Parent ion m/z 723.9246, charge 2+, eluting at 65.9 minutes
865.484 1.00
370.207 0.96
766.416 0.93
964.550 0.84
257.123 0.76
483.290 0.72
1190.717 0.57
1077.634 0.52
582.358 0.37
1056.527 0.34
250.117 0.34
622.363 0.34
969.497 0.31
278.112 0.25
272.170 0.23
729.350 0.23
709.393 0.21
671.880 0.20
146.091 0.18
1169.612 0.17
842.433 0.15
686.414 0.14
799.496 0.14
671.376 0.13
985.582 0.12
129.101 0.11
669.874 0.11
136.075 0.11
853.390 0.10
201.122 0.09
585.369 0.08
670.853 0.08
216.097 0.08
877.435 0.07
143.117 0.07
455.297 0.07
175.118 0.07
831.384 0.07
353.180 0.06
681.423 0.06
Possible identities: {"[Carbamidomethyl]-AQLLVVGSPGPVPR": "likely, 70%", "anything else": "unlikely, 30%"}
Observed mass: 1445.835 Da
Peak assignments:
865.484 1.00 [y9]
370.207 0.96 [b3]
766.416 0.93 [y8]
964.550 0.84 [y10]
257.123 0.76 [b2]
483.290 0.72 [b4]
1190.717 0.57 [y12]
1077.634 0.52 [y11]
582.358 0.37 [b5]
1056.527 0.34 [?]
250.117 0.34 [?]
622.363 0.34 [y6]
969.497 0.31 [?]
278.112 0.25 [?]
272.170 0.23 [y2]
729.350 0.23 [?]
709.393 0.21 [y7]
671.880 0.20 [?]
146.091 0.18 [?]
1169.612 0.17 [?]
842.433 0.15 [?]
686.414 0.14 [?]
799.496 0.14 [?]
671.376 0.13 [?]
985.582 0.12 [?]
129.101 0.11 [?]
669.874 0.11 [?]
136.075 0.11 [?]
853.390 0.10 [?]
201.122 0.09 [?]
585.369 0.08 [?]
670.853 0.08 [?]
216.097 0.08 [?]
877.435 0.07 [?]
143.117 0.07 [?]
455.297 0.07 [a4]
175.118 0.07 [y1]
831.384 0.07 [?]
353.180 0.06 [b3-NH3]
681.423 0.06 [b6]

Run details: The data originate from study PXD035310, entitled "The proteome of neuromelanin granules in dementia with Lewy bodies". The sample is from Homo sapiens. enzyme=trypsin. Acquisition: HCD on Orbitrap Fusion Lumos.